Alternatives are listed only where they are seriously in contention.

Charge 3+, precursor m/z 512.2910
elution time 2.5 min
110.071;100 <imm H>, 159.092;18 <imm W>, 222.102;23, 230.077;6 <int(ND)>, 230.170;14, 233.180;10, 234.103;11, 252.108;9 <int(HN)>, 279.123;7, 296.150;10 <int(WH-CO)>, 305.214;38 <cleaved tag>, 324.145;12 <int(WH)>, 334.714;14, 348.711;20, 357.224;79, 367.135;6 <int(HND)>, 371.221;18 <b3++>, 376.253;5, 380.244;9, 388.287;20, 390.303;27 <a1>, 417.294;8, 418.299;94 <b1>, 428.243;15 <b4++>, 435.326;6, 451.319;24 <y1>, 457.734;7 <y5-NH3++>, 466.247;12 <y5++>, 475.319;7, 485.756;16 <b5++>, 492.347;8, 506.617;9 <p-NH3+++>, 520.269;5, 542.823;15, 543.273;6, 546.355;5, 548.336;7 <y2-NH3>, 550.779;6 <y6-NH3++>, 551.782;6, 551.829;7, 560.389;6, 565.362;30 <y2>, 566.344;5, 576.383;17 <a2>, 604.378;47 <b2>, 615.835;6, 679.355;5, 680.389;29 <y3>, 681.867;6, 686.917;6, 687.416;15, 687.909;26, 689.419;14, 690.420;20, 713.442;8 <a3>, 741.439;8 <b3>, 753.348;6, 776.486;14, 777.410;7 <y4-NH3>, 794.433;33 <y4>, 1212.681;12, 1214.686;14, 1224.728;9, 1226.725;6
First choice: [+304.2071]-IWHNDNK[+304.2071] 99%
Molecular formula: C57[13C]14H109N15[15N]4O18
Precursor error: -2.4 ppm
Matched intensity: 57%
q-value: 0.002
Observed mass: 1533.851 Da
Cleavage: one end was not made by the enzyme

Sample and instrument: Species of origin: Homo sapiens. Conditions of this sample: run type: fraction series; material: spinal cord tissue; extract: high-pH reversed-phase peptide fraction; fraction: 06. Proteins were proteolysed with trypsin. The spectra come from Orbitrap Astral, and fragmentation was by HCD.